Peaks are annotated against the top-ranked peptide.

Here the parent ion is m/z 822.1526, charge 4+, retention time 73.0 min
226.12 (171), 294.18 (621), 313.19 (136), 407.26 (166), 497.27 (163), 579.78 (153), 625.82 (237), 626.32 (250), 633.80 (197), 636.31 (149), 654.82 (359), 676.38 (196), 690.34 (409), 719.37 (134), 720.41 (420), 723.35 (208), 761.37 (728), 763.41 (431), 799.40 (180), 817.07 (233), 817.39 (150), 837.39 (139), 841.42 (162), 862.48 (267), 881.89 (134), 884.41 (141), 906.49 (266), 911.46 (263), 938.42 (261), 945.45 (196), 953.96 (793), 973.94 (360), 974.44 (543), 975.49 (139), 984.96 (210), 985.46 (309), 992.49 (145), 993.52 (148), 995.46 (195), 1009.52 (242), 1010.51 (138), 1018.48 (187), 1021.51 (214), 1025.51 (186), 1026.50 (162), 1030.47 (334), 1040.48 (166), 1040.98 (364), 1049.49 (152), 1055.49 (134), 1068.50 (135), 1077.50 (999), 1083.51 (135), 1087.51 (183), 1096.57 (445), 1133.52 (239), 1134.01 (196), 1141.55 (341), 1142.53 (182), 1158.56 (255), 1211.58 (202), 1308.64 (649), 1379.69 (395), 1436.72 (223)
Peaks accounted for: y5 at 676.38, y6 +S at 763.41, y7 +V at 862.48, y9 +SF at 1096.57, y12 +GPW at 1436.72, y14++ +NM at 841.42, y17++ +EPQ at 1018.48, b6 at 720.41, b7 +W at 906.49, b8 +S at 993.52, b8++ at 497.27, b10++ +QE at 625.82, b11 +E at 1379.69, b11++ at 690.34, b16++ at 953.96, b16+++ at 636.31, b16-NH3++ at 945.45, b10++ 13C at 626.32
Interpretation: HVRDVIWSQEEPQNMGPWSFVSPRFEK (0.90)
Modified residues: none
Chemical formula: C149H217N41O42S
Precursor mass error: -0.4 ppm
Share of listed intensity explained: 31%
Protein match: 2-oxoadipate dehydrogenase complex component E1 (Dhtkd1, A2ATU0)
Protein positions: 856-882
Precursor neutral mass: 3284.581 Da

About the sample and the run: The origin of the sample is Mus musculus. Experimental condition: strain: NRAS-mutated mouse melanoma cells; material: cultured melanoma cells; medium: HAM F-12 with 10% fetal bovine serum; extract: anti-ARAF immunoprecipitation, on-bead tryptic digest. Protease for the digest: trypsin. Spectra were recorded on Q Exactive HF-X using HCD fragmentation.